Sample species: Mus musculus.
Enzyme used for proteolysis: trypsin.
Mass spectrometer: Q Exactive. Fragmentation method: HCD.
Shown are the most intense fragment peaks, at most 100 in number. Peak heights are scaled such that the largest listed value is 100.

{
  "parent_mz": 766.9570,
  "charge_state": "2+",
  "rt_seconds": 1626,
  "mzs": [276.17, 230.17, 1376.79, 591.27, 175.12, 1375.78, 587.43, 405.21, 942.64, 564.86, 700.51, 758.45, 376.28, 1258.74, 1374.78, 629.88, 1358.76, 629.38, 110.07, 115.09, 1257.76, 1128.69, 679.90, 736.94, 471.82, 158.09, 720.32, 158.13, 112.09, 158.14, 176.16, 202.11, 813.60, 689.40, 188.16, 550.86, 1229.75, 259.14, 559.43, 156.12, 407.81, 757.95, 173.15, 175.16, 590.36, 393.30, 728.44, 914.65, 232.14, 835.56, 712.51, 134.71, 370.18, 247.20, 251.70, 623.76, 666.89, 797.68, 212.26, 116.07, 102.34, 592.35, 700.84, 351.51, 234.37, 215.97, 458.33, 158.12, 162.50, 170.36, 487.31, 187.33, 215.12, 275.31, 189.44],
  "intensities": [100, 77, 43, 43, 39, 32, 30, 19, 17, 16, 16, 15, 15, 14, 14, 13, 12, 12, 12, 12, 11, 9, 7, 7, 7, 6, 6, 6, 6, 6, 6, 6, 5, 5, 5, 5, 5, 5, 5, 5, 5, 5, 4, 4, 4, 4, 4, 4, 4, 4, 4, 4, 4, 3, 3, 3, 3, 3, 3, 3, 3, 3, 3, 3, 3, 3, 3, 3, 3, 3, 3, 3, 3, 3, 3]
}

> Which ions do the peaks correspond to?
175.12 -> y1 +R; 276.17 -> y2 +T; 405.21 -> y3 +E; 591.27 -> y5 +GE; 720.32 -> y6 +E; 587.43 -> b1 +(+229.16)-K(+229.16); 700.51 -> b2 +L; 813.60 -> b3 +L; 942.64 -> b4 +E; 471.82 -> b4^2; 1128.69 -> b6 +GE; 564.86 -> b6^2; 1257.76 -> b7 +E; 629.38 -> b7^2; 679.90 -> b8^2 +T; 158.09 -> y1-17; 259.14 -> y2-17; 559.43 -> a1; 914.65 -> a4; 1229.75 -> a7; 757.95 -> prec-18^2; 758.45 -> prec-17^2; 112.09 -> Imm-R-17; 230.17 -> tag ion; 629.88 -> b7^2 iso1

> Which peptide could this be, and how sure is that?
(+229.16)-K(+229.16)LLEGEETR (prob. 99%)

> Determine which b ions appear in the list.
b1, b2, b3, b4, b6, b7 and b8.

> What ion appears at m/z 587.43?
m/z 587.43 is due to b1, that is, the first residue (K), charge 1+.

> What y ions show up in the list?
y1, y2, y3, y5 and y6.